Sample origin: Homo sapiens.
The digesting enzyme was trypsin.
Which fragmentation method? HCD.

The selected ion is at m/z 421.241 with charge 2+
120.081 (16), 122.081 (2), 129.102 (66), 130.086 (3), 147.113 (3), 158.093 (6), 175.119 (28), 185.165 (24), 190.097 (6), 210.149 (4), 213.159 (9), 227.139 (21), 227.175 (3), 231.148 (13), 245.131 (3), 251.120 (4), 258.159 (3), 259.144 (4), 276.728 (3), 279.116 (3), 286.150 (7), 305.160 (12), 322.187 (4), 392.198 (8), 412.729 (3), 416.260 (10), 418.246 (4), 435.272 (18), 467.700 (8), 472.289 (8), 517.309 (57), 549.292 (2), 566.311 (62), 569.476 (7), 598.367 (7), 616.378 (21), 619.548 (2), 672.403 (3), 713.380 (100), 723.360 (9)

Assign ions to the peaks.
175.119: y1 +R
322.187: y2 +F
435.272: y3 +L
566.311: y4 +M
713.380: y5 +F
158.093: y1-NH3
305.160: y2-NH3
418.246: y3-NH3
258.159: b2-H2O
259.144: b2-NH3
412.729: p-NH3^2+
245.131: ML internal
251.120: FM-CO internal
279.116: FM internal
392.198: FML internal
120.081: imm F

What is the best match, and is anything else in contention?
KFMLFR
Certainty: very strong, 99%

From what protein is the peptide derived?
Spectrin alpha chain, non-erythrocytic 1 (SPTAN1, Q13813), residues 1093 to 1098.

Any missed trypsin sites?
Number missed: 1, directly after K1.

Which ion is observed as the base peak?
m/z 713.380, ion y5, the last 5 residues (FMLFR), charge 1+.